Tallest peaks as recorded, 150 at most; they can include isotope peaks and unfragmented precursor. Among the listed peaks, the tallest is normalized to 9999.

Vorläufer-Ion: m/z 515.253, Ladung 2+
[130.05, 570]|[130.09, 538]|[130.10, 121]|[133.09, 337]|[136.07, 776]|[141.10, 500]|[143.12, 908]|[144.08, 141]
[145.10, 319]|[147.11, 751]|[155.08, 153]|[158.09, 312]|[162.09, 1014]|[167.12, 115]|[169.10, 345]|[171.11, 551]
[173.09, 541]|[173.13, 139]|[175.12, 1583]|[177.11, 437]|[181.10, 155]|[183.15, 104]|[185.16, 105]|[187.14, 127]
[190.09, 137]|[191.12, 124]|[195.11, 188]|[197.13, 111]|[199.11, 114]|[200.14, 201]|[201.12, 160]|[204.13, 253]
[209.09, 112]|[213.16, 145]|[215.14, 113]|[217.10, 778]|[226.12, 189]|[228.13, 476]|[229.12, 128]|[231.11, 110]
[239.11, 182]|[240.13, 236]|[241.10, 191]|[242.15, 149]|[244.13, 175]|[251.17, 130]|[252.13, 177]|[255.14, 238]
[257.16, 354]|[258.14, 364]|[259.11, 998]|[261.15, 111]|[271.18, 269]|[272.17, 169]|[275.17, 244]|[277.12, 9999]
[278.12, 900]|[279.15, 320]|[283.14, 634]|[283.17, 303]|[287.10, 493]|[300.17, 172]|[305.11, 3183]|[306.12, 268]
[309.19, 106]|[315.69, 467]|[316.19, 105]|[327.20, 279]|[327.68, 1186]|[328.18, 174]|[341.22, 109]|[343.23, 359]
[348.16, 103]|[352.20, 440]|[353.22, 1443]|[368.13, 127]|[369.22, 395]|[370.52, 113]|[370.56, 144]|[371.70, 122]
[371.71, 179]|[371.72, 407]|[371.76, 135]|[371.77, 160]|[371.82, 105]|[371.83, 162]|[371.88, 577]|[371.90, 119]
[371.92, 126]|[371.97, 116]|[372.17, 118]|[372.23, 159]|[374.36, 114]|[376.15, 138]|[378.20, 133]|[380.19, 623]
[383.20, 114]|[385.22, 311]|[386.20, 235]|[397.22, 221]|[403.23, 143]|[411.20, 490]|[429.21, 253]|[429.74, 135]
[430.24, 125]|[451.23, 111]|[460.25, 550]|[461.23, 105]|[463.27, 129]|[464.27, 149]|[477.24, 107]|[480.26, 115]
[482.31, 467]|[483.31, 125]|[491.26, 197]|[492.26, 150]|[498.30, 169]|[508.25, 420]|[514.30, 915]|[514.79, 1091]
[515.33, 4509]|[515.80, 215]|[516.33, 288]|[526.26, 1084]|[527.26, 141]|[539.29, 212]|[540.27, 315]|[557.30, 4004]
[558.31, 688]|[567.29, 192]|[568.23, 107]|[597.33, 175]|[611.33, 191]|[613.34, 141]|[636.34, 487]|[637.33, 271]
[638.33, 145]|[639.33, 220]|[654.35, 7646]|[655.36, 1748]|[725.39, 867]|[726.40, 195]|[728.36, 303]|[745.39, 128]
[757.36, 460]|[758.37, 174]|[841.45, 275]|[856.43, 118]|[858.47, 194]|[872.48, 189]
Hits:
#1 (ac)-DFAPPGQQK - confident, 99%
Mods: acetylation on the N-terminus; Elemental formula: C46H68N12O15; Explained intensity: 53%; Source protein: Voltage-gated monoatomic cation channel TMEM109 (TMEM109, Q9BVC6); Residues: 38-46; Taxon: Homo sapiens; Measured neutral mass: 1028.491 Da; Stretches of unproven order: D1-F2
Annotation: 130.05 [a1], 130.09 [y1-NH3], 141.10 [int. AP-CO], 147.11 [y1], 155.08 [int. PG], 167.12 [int. PP-CO], 169.10 [int. AP], 195.11 [int. PP], 252.13 [int. PPG], 257.16 [y2-H2O], 258.14 [y2-NH3], 275.17 [y2], 277.12 [a2], 278.12 [a2 13C], 279.15 [y5^2], 283.14 [int. PGQ], 287.10 [b2-H2O], 305.11 [b2], 306.12 [b2 13C], 327.68 [y6^2], 328.18 [y6^2 13C], 348.16 [a3], 376.15 [b3], 380.19 [int. PPGQ], 385.22 [y3-H2O], 386.20 [y3-NH3], 403.23 [y3], 411.20 [int. PGQQ], 460.25 [y4], 508.25 [int. PPGQQ], 540.27 [y5-NH3], 557.30 [y5], 558.31 [y5 13C], 637.33 [y6-NH3], 638.33 [y6-NH3 13C], 654.35 [y6], 655.36 [y6 13C], 725.39 [y7], 726.40 [y7 13C]

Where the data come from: The sample under study is from Homo sapiens. Recorded for this sample: clinical group: histologically normal; time: fetal; material: ovary; extract: SDS-PAGE gel protein fractionation; method: gel fractionation, LTQ Orbitrap Velos; fraction: 22. Digestion protease: trypsin. The fragments were produced by HCD.